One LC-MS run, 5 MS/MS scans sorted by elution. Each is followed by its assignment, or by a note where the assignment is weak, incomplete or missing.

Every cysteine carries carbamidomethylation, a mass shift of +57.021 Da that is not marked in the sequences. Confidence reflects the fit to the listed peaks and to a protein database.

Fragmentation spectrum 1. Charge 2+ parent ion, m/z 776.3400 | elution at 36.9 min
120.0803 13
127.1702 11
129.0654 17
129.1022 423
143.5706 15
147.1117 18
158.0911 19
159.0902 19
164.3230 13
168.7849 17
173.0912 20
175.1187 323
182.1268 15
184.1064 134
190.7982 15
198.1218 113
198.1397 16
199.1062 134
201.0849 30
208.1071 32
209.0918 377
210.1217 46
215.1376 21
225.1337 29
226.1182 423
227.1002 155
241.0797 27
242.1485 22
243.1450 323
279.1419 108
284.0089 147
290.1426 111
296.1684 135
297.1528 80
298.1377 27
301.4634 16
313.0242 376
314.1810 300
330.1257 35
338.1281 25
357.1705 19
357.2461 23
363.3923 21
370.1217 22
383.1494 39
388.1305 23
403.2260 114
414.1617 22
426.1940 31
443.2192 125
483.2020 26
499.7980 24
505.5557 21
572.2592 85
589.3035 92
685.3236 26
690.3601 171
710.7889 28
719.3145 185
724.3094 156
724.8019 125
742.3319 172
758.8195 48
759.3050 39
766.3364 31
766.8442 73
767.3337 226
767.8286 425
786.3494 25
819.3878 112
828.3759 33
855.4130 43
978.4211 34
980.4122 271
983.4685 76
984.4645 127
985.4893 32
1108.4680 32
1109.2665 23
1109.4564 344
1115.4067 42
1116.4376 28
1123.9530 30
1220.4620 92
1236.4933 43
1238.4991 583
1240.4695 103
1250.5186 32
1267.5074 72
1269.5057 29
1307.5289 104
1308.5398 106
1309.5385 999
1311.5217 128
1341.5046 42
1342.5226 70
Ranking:
#1 NKAEECETWIDR at M+1 0.90
Intensity explained: 44%
Cleavages seen: 10 of 11
Protein's organism: Homo sapiens
Neutral mass: 1550.665 Da (M+1 peak)
Identified fragments:
y1: 175.1187
y2: 290.1426
y3: 403.2260
y4: 589.3035
y5: 690.3601
y6: 819.3878
y8: 1108.4680
y10: 1308.5398
b2: 243.1450
b3: 314.1810
b4: 443.2192
b5: 572.2592
y1-NH3: 158.0911
y9-NH3: 1220.4620
b2-H2O: 225.1337
b2-NH3: 226.1182
b3-H2O: 296.1684
b3-NH3: 297.1528
b4-NH3: 426.1940
parent-H2O++: 766.8442
parent-NH3++: 767.3337
internal AEE: 330.1257
imm W: 159.0902
parent-NH3++ isotope: 767.8286
y10 isotope: 1309.5385

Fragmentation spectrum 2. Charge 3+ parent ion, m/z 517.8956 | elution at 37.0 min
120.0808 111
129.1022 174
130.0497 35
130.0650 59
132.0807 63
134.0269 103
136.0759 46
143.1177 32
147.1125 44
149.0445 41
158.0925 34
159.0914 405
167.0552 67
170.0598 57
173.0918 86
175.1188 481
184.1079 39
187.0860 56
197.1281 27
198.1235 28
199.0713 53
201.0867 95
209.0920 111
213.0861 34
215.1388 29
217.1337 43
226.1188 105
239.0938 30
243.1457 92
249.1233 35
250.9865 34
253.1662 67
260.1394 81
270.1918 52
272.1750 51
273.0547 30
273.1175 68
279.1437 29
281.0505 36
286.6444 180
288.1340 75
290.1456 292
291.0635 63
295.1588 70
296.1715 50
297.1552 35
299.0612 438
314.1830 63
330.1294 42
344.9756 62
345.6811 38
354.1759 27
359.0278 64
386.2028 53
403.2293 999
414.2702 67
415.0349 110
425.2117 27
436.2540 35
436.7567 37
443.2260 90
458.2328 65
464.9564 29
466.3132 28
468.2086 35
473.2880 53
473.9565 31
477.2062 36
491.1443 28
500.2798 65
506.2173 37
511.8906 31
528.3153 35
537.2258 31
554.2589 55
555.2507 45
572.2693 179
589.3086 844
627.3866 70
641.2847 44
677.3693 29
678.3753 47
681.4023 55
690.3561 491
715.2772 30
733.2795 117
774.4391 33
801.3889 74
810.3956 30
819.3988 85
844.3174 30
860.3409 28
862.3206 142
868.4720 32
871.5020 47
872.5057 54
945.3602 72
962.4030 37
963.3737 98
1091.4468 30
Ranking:
#1 NKAEECETWIDR at M+1 0.70
#2 N(+0.98)KAEECETWIDR 0.15
Either deamidation, or the instrument picked a heavier isotope.
Protein's organism: Homo sapiens
Neutral mass: 1550.665 Da (M+1 peak)
Identified fragments, taking the likeliest candidate:
y1: 175.1188
y2: 290.1456
y3: 403.2293
y4: 589.3086
y4++: 295.1588
y5: 690.3561
y5++: 345.6811
y6: 819.3988
b2: 243.1457
b3: 314.1830
b4: 443.2260
b5: 572.2693
y1-NH3: 158.0925
y2-NH3: 273.1175
y3-NH3: 386.2028
y4-NH3++: 286.6444
y6-H2O: 801.3889
y8-NH3: 1091.4468
b2-NH3: 226.1188
b3-H2O: 296.1715
b3-NH3: 297.1552
b4-H2O: 425.2117
b5-H2O: 554.2589
b6-NH3: 715.2772
b7-NH3: 844.3174
b8-NH3: 945.3602
parent-NH3+++: 511.8906
internal AE-CO: 173.0918
internal AE: 201.0867
internal TW-CO: 260.1394
internal TW: 288.1340
internal AEE: 330.1294
imm W: 159.0914

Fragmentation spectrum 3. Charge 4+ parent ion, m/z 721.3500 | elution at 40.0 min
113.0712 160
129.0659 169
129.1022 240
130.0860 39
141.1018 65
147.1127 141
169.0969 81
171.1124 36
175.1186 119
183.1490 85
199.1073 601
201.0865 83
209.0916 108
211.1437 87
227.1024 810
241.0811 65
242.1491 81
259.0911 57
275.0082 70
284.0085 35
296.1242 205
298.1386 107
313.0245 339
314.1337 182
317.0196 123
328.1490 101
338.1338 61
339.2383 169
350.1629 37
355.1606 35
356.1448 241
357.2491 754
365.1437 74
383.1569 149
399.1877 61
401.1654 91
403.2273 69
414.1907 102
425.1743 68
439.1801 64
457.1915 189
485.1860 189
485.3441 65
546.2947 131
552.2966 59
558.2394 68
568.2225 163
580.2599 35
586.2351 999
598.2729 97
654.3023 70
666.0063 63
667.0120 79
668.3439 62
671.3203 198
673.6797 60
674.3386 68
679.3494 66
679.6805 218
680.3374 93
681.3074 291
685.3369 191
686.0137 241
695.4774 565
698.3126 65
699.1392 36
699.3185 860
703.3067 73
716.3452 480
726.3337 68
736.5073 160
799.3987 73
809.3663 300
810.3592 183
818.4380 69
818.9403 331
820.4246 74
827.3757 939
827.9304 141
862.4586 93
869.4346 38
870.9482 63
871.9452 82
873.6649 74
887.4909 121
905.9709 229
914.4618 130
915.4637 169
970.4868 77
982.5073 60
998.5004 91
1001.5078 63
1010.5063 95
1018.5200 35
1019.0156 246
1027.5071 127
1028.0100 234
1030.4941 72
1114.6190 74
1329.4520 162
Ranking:
#1 TPEEELQPESSPAETSACKDPLKPLK at M+1 0.90
Intensity explained: 67%
Cleavages seen: 11 of 25
Protein's organism: Homo sapiens
Neutral mass: 2881.371 Da (M+1 peak)
Identified fragments:
y1: 147.1127
y3: 357.2491
y4: 485.3441
y6: 695.4774
y15+++: 552.2966
y19++: 1028.0100
b2: 199.1073
b3: 328.1490
b4: 457.1915
b5: 586.2351
b6: 699.3185
b7: 827.3757
y1-H2O: 129.1022
y1-NH3: 130.0860
y3-H2O: 339.2383
y15-H2O++: 818.9403
y16-H2O++: 862.4586
y17-H2O++: 905.9709
y18-H2O++: 970.4868
y19-H2O++: 1019.0156
b4-H2O: 439.1801
b5-H2O: 568.2225
b6-H2O: 681.3074
b7-H2O: 809.3663
b7-NH3: 810.3592
a2: 171.1124
a5: 558.2394
a6: 671.3203
internal PA-CO: 141.1018
internal PA: 169.0969
internal PL-CO: 183.1490
internal AE: 201.0865
internal PE-H2O: 209.0916
internal PL: 211.1437
internal PE: 227.1024
internal EE-H2O: 241.0811
internal LQ: 242.1491
internal EE: 259.0911
internal PES-H2O: 296.1242
internal PAE: 298.1386
internal PES: 314.1337
internal PEE-H2O: 338.1338
internal QPE: 355.1606
internal PEE: 356.1448
internal PAET: 399.1877
internal PESS: 401.1654
internal PEEE: 485.1860
internal PEEEL: 598.2729
internal PEEELQ: 726.3337

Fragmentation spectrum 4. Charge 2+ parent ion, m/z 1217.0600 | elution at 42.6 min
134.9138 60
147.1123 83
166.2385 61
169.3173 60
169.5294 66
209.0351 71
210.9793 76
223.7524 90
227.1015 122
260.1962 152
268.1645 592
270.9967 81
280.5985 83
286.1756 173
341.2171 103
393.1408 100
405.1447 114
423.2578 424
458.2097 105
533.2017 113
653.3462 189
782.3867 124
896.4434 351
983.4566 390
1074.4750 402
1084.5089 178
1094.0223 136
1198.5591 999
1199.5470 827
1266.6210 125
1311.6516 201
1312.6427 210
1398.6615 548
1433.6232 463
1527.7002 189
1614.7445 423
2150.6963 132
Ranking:
#1 VSVMGTDQSESINTSNETEYLK at M+1 0.90
Intensity explained: 60%
Cleavages seen: 14 of 21
Protein's organism: Homo sapiens
Neutral mass: 2432.105 Da (M+1 peak)
Identified fragments:
y1: 147.1123
y2: 260.1962
y3: 423.2578
y5: 653.3462
y6: 782.3867
y7: 896.4434
y8: 983.4566
y9: 1084.5089
y10: 1198.5591
y11: 1311.6516
y12: 1398.6615
y13: 1527.7002
y14: 1614.7445
b3: 286.1756
b3-H2O: 268.1645
internal MGTD: 405.1447

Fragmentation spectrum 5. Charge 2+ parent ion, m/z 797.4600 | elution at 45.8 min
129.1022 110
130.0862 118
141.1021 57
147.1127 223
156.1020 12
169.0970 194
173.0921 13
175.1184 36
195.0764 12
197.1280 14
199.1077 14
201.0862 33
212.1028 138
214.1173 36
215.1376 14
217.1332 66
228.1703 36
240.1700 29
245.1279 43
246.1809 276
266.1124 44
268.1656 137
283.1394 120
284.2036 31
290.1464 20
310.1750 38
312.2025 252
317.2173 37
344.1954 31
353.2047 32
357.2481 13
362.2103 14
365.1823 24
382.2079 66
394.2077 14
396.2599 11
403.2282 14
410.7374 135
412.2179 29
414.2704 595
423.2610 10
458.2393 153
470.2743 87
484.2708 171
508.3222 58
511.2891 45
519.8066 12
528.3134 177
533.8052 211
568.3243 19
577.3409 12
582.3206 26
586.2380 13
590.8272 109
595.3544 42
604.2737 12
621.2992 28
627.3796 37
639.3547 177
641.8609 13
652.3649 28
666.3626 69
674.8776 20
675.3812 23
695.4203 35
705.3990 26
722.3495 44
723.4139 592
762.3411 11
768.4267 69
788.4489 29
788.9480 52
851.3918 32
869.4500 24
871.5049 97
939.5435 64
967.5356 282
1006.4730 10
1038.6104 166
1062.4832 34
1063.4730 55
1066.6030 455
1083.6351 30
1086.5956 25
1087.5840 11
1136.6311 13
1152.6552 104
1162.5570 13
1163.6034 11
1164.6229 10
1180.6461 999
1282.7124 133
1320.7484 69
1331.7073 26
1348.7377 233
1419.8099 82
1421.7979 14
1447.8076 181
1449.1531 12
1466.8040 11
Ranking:
#1 (+42.01)-IRPVSQPFVNPAVK 0.99
Precursor mass error: +1.0 ppm
Intensity explained: 88%
Cleavages seen: 12 of 13
Protein's organism: Homo sapiens
Neutral mass: 1592.905 Da
Identified fragments:
y1: 147.1127
y2: 246.1809
y3: 317.2173
y4: 414.2704
y5: 528.3134
y6: 627.3796
y8: 871.5049
y10: 1086.5956
y12: 1282.7124
y12++: 641.8609
b1: 156.1020
b2: 312.2025
b4: 508.3222
b5: 595.3544
b6: 723.4139
b7++: 410.7374
b8: 967.5356
b8++: 484.2708
b9: 1066.6030
b9++: 533.8052
b10: 1180.6461
b10++: 590.8272
b11++: 639.3547
b12: 1348.7377
b12++: 674.8776
b13: 1447.8076
y1-H2O: 129.1022
y1-NH3: 130.0862
y2-H2O: 228.1703
y4-H2O: 396.2599
y5-NH3: 511.2891
y13-NH3: 1421.7979
b5-H2O: 577.3409
b6-H2O: 705.3990
b12-NH3: 1331.7073
b12-NH3++: 666.3626
a6: 695.4203
a8: 939.5435
a9: 1038.6104
a10: 1152.6552
a12: 1320.7484
a13: 1419.8099
parent-H2O++: 788.4489
parent-NH3++: 788.9480
internal PA-CO: 141.1021
internal PA: 169.0970
internal PV: 197.1280
internal NP: 212.1028
internal VN: 214.1173
internal PF-CO: 217.1332
internal PF: 245.1279
internal PAV: 268.1656
internal NPA: 283.1394
internal PFV: 344.1954
internal VNPA: 382.2079
internal PVSQ: 412.2179
internal PFVN: 458.2393
b12++ isotope: 675.3812

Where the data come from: Origin (species): Homo sapiens. Cleavage enzyme: trypsin. Fragment ions were generated by HCD.